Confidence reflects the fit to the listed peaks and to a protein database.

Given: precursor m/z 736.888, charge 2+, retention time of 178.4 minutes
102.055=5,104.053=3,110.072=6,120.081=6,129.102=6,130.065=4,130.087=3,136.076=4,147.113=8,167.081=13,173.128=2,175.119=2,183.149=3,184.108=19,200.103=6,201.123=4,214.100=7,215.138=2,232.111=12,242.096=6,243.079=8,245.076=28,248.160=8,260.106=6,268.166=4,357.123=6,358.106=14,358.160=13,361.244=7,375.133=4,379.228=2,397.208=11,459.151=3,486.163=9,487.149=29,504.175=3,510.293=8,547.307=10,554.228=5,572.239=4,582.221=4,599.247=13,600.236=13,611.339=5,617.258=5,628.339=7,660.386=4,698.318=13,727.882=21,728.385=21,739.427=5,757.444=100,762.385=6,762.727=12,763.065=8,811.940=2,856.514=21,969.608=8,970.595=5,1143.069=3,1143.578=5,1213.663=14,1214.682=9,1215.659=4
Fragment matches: 102.055 imm E, 104.053 imm M, 129.102 y1-18, 130.087 y1-17, 147.113 y1, 215.138 int LT, 232.111 a2, 242.096 b2-18, 243.079 b2-17, 245.076 int DE, 248.160 y2, 260.106 b2, 268.166 int PLG, 357.123 b3-18, 358.106 b3-17, 358.160 int DEL, 361.244 y3, 375.133 b3, 379.228 y7^2, 397.208 int PLGE, 486.163 b4-18, 487.149 b4-17, 504.175 b4, 510.293 int PLGEL, 547.307 y5, 599.247 b5-18, 600.236 b5-17, 611.339 int PLGELT, 617.258 b5, 660.386 y6, 698.318 b6-18, 727.882 precursor-18^2, 728.385 precursor-18^2+i, 739.427 y7-18, 757.444 y7, 856.514 y8, 1213.663 y11
Best match: QMDELVPLGELTK
Estimated probability: 0.99
Close rivals: none close
Mods: none; Share of listed intensity explained: 74%; Backbone bonds with an ion: 10 of 12; Protein match: Protein unc-13 homolog D (UNC13D, Q70J99); Taxon: Homo sapiens; Precursor neutral mass: 1471.761 Da; Residues the ladder does not order: Q1-M2, G9-E10

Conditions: Sample organism: Homo sapiens. The sample: material: peripheral blood mononuclear cell nuclear extract; treatment: none (nuclear proteome); extract: nuclear extract, FASP digest; method: label-free, SAX fractionation; fraction: SAX pH 5. Frag. method: HCD.